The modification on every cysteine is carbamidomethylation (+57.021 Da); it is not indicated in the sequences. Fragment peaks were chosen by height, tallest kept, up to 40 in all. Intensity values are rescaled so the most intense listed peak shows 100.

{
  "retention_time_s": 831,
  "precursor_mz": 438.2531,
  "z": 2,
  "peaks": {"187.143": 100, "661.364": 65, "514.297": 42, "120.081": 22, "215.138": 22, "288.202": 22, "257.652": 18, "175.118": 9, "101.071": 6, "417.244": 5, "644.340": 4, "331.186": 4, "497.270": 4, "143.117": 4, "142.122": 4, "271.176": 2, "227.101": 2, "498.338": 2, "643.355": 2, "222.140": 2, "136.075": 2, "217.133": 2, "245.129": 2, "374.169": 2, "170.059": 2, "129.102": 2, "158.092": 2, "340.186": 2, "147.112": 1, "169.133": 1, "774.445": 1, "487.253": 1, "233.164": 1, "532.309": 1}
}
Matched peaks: 187.14 a2+, 661.36 y5+, 514.30 y4+, 120.08 Imm-F, 215.14 b2+, 288.20 y2+, 257.65 y4++, 175.12 y1+, 417.24 y3+, 644.34 y5-NH3+, 331.19 y5++, 497.27 y4-NH3+, 271.18 y2-NH3+, 227.10 PE internal, 643.36 y5-H2O+, 217.13 FP-CO internal, 245.13 FP internal, 374.17 FPE internal, 158.09 y1-NH3+, 340.19 PEL internal, 774.45 y6+, 487.25 IFPE internal
Call: TIFPELR, probability 99%
Modifications: none
Calculated monoisotopic mass: 874.4913 Da
Explained intensity: 92%
Protein match: WD40 repeat-containing protein (DDB_G0293070, Q54CB5)
Protein positions: 722-728
Organism: Dictyostelium discoideum
Measured neutral mass: 874.492 Da
Residues the ladder does not order: none

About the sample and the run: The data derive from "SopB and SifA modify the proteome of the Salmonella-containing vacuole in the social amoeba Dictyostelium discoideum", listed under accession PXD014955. The study's record names Dictyostelium discoideum and Salmonella enterica subsp. enterica serovar Typhimurium str. 14028S. Conditions of this sample: fraction: gel slice 1. enzyme=trypsin. Instrument used: Q Exactive. Fragmentation used: HCD.